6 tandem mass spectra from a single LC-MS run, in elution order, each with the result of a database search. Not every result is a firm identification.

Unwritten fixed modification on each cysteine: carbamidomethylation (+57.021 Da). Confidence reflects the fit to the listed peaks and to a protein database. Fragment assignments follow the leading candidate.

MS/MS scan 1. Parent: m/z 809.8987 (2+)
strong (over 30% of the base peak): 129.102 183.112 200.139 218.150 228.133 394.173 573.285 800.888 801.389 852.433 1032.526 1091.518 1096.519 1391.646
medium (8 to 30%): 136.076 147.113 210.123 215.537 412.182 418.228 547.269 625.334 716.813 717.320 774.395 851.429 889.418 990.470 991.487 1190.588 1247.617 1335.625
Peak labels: y10+ = 1091.518; a2+ = 200.139; y14+ = 1391.646; precursor-NH3++ = 801.389; b2+ = 228.133; y1-H2O+ = 129.102; y2+ = 218.150; precursor-H2O++ = 800.888; y9+ = 990.470; b5-NH3+ = 412.182; y12+ = 1247.617; y7+ = 774.395; y5+ = 547.269; y4+ = 418.228; y8+ = 889.418; y11+ = 1190.588; y1+ = 147.113; b2-H2O+ = 210.123
Proposed peptide: QVGSGVTTDQVQ[+0.9840]AEAK
Probability correct: 0.95
Bond coverage: 11 of 15

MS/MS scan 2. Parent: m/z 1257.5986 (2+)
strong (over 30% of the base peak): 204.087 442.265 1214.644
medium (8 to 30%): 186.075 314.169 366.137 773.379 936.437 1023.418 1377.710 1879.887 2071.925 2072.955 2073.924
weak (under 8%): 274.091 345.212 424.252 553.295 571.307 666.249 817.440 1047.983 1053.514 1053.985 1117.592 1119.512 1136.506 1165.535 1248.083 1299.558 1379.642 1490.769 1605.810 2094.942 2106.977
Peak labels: y4+ = 442.265; y11+ = 1214.644; y12+ = 1377.710; b18+ = 2071.925; b9+ = 1023.418; y16+ = 1879.887; y4-H2O+ = 424.252; y13+ = 1490.769; y7+ = 817.440; y3+ = 345.212; b11+ = 1299.558; y14+ = 1605.810; y5+ = 571.307; y10+ = 1117.592; y5-H2O+ = 553.295; precursor-H2O++ = 1248.083; y18+ = 2094.942; y18++ = 1047.983; b10+ = 1136.506
Proposed peptide: IASFSQNCDIYPGKDFVQ[+0.9840]PPTK as its M+1 isotope
Probability correct: 0.90
Bond coverage: 11 of 21
Protein's organism: Homo sapiens

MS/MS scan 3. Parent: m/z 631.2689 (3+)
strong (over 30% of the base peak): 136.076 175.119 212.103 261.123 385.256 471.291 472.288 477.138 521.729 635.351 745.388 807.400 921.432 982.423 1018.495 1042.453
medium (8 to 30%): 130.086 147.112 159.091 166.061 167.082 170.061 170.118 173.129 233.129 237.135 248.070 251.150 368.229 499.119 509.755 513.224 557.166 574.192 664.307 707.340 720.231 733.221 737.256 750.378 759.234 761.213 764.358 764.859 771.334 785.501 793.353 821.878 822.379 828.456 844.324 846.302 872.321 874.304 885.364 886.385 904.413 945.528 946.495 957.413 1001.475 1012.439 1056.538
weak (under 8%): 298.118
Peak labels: none made
Proposed peptide: unidentified

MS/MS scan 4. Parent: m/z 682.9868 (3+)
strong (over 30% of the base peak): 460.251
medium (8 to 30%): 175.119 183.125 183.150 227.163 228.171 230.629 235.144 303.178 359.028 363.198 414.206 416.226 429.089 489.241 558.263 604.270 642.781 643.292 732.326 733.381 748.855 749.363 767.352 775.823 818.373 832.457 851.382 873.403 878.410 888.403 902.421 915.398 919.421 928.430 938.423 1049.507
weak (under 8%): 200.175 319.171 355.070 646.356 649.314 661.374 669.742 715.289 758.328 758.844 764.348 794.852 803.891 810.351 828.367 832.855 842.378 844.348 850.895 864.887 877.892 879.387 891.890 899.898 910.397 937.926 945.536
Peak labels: none made
Proposed peptide: not identified

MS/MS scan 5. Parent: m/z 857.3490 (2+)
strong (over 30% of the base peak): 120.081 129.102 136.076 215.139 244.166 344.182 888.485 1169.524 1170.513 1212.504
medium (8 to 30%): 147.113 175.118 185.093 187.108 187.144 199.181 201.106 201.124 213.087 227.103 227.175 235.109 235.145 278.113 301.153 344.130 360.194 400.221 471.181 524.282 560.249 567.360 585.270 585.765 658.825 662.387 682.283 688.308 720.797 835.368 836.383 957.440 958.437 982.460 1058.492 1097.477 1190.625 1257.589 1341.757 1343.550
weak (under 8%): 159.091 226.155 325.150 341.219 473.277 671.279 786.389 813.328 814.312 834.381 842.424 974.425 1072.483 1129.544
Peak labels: immonium F = 120.081; y1-H2O+ = 129.102; y10+ = 1212.504; y7+ = 835.368; y5+ = 560.249; y2-NH3+ = 187.108; y9+ = 1097.477; y1+ = 147.113; y8+ = 982.460; y12++ = 720.797; y3+ = 301.153; y11+ = 1343.550; PMD internal = 344.130; y4+ = 400.221; y6+ = 688.308; y14-NH3++ = 813.328; y6-NH3+ = 671.279
Proposed peptide: ADSPMDDFFQCVN[-17.0265]GK
Probability correct: 0.60

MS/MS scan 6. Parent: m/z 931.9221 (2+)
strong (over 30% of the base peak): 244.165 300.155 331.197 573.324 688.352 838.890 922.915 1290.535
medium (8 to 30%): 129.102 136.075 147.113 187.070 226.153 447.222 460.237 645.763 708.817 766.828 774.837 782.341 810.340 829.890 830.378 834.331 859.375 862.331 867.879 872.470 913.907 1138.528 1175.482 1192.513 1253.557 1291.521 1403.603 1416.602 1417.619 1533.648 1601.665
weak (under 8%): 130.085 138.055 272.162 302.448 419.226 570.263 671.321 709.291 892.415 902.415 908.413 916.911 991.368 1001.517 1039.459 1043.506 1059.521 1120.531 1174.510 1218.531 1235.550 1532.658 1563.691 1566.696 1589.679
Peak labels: precursor-H2O++ = 922.915; y2+ = 244.165; y3+ = 331.197; y14++ = 838.890; b3+ = 300.155; y5+ = 573.324; y6+ = 688.352; b11+ = 1290.535; y1-H2O+ = 129.102; y1+ = 147.113; y14-H2O++ = 829.890; y10+ = 1138.528; y12+ = 1416.602; b10+ = 1175.482; y8+ = 872.470; y14-NH3++ = 830.378; y13++ = 782.341; y2-H2O+ = 226.153; b12+ = 1403.603; immonium Y = 136.075; y4+ = 460.237; b14-H2O+ = 1601.665; y11+ = 1253.557; y12++ = 708.817; b4+ = 447.222; b2+ = 187.070; a4+ = 419.226; y10-H2O+ = 1120.531; b13+ = 1532.658; y1-NH3+ = 130.085; y6-NH3+ = 671.321; a3+ = 272.162; y13+ = 1563.691; y11-H2O+ = 1235.550; b8+ = 991.368; y9+ = 1039.459
Proposed peptide: ADLFYDVEALDLESPK and a calcium ion in place of two protons (+37.947 Da), position not fixed by the fragments
Probability correct: 0.90
Protein's organism: Homo sapiens

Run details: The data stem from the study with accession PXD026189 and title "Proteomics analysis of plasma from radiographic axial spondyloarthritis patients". Sampled organism(s): Homo sapiens. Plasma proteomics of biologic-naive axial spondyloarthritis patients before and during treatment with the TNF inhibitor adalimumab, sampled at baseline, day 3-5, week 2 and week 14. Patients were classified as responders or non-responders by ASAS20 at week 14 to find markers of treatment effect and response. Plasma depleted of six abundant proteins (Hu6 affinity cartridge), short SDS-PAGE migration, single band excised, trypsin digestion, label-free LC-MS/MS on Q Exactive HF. The sample: material: depleted plasma; treatment: adalimumab; clinical group: axial spondyloarthritis, non-responder. Digestion enzyme: trypsin. The instrument used was Q Exactive HF.